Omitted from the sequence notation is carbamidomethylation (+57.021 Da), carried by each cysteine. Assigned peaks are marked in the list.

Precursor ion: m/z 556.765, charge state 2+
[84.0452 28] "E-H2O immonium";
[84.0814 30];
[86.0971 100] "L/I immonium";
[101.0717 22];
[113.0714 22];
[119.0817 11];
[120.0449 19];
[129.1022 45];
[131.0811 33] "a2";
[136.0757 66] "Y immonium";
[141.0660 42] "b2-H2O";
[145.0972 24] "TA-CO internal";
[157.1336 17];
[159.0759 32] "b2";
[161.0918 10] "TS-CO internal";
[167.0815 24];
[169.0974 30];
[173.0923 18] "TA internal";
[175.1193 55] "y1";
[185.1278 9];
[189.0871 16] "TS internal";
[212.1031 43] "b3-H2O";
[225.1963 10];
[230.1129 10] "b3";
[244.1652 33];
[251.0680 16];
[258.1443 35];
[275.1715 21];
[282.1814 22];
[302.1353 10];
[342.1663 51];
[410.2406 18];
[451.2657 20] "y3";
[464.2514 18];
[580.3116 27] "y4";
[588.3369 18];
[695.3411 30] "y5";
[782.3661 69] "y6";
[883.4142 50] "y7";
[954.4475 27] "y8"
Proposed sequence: GTATSDEYLR (99%)
Modifications: none
Calculated monoisotopic mass: 1111.5146 Da
Intensity explained: 59%
Cleavages seen: 7 of 9
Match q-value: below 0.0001
Protein: Transporter, solute:sodium symporter (SSS) family (MXAN_6190, Q1CZ52)
Organism: Myxococcus xanthus
Measured neutral mass: 1111.515 Da
Order taken from the database: G1-T2, Y8-L9

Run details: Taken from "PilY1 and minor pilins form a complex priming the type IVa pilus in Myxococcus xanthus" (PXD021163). Sample from Myxococcus xanthus DK 1622. Cells lysed in 2% SLS at 95 °C, reduced (TCEP), alkylated (iodoacetamide), acetone precipitated, trypsin digested, C18 desalted; nanoLC C18 120 min gradient on Q Exactive Plus, data-dependent MS/MS, label-free quantification (iBAQ). Protease for the digest: trypsin.